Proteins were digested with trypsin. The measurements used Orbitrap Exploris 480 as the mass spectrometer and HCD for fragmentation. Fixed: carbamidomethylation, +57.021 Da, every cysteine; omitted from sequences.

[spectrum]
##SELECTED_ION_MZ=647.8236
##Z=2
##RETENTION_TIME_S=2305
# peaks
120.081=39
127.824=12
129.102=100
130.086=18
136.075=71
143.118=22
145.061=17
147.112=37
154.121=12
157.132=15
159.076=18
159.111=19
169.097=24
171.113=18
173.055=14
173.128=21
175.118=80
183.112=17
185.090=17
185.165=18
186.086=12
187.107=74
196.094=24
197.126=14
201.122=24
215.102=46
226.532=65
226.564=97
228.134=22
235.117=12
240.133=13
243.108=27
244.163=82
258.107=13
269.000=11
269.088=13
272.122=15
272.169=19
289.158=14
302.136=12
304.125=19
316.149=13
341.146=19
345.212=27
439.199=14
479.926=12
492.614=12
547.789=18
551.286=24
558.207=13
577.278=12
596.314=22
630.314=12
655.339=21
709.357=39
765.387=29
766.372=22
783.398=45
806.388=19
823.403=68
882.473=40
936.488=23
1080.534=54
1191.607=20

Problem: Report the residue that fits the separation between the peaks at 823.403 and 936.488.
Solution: The difference is 113.085, which corresponds to leucine or isoleucine (L/I), residue mass 113.084.

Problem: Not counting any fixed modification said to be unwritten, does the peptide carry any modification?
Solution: The answer is no.

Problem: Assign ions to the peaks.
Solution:
175.118 → y1 +R
289.158 → y2 +N
551.286 → y4 +YV
709.357 → y6 +GT
823.403 → y7 +N
936.488 → y8 +L
1080.534 → y10 +GS
215.102 → b2 +DV
272.122 → b3 +G
341.146 → b4-H2O
187.107 → a2
136.075 → imm(Y)

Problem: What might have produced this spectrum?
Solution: DVGSLNGTYVNR
Reliability: 99%
Other candidates: none close

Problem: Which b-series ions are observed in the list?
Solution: b2 and b3.

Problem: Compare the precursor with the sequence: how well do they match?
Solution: The deviation from the calculated m/z of 647.8229 is +1.0 ppm.

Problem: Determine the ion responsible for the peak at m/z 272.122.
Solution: The peak at m/z 272.122 is b3: the first 3 residues (DVG), charge 1+.

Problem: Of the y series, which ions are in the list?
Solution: y1, y2, y4, y6, y7, y8 and y10.